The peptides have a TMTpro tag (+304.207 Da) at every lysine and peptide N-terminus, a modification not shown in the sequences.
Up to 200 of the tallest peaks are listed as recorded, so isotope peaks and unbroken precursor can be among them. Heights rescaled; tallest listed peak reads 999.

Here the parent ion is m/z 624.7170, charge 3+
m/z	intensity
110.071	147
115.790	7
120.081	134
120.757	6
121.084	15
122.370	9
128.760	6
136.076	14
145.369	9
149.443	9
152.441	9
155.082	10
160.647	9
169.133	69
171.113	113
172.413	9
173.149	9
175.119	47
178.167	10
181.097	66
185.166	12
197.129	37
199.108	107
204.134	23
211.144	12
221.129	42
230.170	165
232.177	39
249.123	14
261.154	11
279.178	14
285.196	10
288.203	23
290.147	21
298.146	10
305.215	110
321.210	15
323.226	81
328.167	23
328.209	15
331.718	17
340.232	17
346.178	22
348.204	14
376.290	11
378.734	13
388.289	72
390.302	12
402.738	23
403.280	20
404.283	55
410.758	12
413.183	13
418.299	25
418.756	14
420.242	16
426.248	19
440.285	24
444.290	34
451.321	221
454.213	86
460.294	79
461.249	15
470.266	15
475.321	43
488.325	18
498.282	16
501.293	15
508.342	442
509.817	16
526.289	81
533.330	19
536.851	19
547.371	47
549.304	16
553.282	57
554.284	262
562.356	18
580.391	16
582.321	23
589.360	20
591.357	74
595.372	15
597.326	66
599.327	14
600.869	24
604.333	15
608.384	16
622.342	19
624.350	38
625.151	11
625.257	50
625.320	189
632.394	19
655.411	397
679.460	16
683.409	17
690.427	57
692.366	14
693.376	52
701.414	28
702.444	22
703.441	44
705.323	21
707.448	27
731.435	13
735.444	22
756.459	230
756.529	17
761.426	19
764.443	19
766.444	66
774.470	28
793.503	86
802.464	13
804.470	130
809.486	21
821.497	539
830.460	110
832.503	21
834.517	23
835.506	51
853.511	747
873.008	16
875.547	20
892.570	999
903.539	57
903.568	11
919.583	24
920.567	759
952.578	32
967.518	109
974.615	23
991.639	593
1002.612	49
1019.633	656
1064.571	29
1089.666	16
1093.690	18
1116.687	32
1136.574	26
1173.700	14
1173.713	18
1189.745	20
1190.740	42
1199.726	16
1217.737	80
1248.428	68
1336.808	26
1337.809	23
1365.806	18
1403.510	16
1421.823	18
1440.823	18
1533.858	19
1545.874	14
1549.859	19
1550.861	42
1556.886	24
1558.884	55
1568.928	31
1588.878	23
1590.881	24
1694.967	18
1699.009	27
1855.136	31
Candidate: RFVNVVPTFGK (99%)
PTMs: only the fixed ones; Chemical formula: C76[13C]14H144N18[15N]4O20; Monoisotopic mass: 1871.1278 Da; Precursor error: +0.7 ppm; Share of listed intensity explained: 65%; Backbone bonds with an ion: 9 of 10; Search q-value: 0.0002; Protein: Ubiquitin-like FUBI-ribosomal protein eS30 fusion protein (Fau, P62862); Position in protein: 115-125
Marked peaks: y1 at 451.321, y2 at 508.342, y3 at 655.411, y3++ at 328.209, y4 at 756.459, y4++ at 378.734, y5 at 853.511, y6 at 952.578, b2 at 608.384, b3 at 707.448, b4 at 821.497, b5 at 920.567, b6 at 1019.633, b7 at 1116.687, b8 at 1217.737, b10 at 1421.823, y5-H2O at 835.506, b2-NH3 at 591.357, b3-NH3 at 690.427, b4-NH3 at 804.470, b4-NH3++ at 402.738, b5-NH3 at 903.539, b6-NH3 at 1002.612, b8-H2O at 1199.726, a2 at 580.391, a3 at 679.460, a4 at 793.503, a5 at 892.570, a6 at 991.639, a8 at 1189.745, int VP-CO at 169.133, int PT-CO at 171.113, int PT-H2O at 181.097, int VP at 197.129, int PT at 199.108, int TF-CO at 221.129, int TF at 249.123, int PTF-H2O at 328.167, int PTF at 346.178, imm F at 120.081, whole tag at 305.215, imm F isotope at 121.084

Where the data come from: The analysed material came from Mus musculus. Sample conditions: strain: C57BL/6J; genotype: wild type; mixed in run: ages 6, 15, 24 and 30 months. Protein digestion was performed with trypsin. MS/MS acquired on Orbitrap Fusion Lumos.